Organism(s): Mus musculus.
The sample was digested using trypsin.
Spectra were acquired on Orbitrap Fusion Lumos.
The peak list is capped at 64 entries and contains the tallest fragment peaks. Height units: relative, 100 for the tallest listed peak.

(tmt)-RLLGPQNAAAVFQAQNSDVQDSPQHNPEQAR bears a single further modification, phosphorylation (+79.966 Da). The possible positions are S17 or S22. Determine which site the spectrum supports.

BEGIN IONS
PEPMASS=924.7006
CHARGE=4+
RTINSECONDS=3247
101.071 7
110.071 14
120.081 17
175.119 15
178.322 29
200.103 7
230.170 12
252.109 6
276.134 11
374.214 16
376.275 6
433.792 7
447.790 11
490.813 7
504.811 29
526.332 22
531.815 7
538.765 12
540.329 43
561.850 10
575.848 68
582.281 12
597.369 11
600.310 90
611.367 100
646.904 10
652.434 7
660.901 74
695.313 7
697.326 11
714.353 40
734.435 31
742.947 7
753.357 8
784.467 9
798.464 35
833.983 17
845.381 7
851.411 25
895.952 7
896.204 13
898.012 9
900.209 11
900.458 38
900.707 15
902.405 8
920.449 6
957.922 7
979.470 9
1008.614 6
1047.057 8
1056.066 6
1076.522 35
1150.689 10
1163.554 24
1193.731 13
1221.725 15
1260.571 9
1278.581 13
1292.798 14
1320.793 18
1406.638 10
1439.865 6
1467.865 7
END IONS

The peptide is (tmt)-RLLGPQNAAAVFQAQNS(ph)DVQDSPQHNPEQAR, with the modification on S17. The assignment to S17 agrees with y_10++ at 582.281, y_10 at 1163.554 and y_11 at 1278.581, while the assignment to S22 does not.

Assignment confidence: 99%
Ions assigned: {"101.071": "imm. Q", "110.071": "imm. H", "120.081": "imm. F", "175.119": "y_1", "200.103": "internal QA", "230.170": "whole tag", "252.109": "internal HN", "276.134": "internal FQ", "374.214": "y_3", "447.790": "b_6++", "504.811": "b_7++", "531.815": "b_8-NH3++", "538.765": "y_9++", "540.329": "b_8++", "575.848": "b_9++", "582.281": "y_10++", "600.310": "y_5", "611.367": "b_10++", "652.434": "b_4-NH3", "660.901": "b_11++", "695.313": "y_12-NH3++", "697.326": "y_6-NH3", "714.353": "y_6", "734.435": "b_12++", "753.357": "y_13++", "798.464": "b_13++", "833.983": "b_14++", "845.381": "y_15-H3PO4++", "851.411": "y_7", "898.012": "b_15++", "900.209": "precursor-H3PO4++++", "900.458": "precursor-H3PO4++++ isotope", "900.707": "precursor-H3PO4++++ 2nd isotope", "902.405": "y_16-H3PO4++", "920.449": "precursor-NH3++++", "979.470": "y_8", "1008.614": "b_7", "1047.057": "b_18-H3PO4++", "1076.522": "y_9", "1150.689": "b_9", "1163.554": "y_10", "1193.731": "a_10", "1221.725": "b_10", "1260.571": "y_11-H2O", "1278.581": "y_11", "1292.798": "a_11", "1320.793": "b_11", "1406.638": "y_12", "1439.865": "a_12", "1467.865": "b_12"}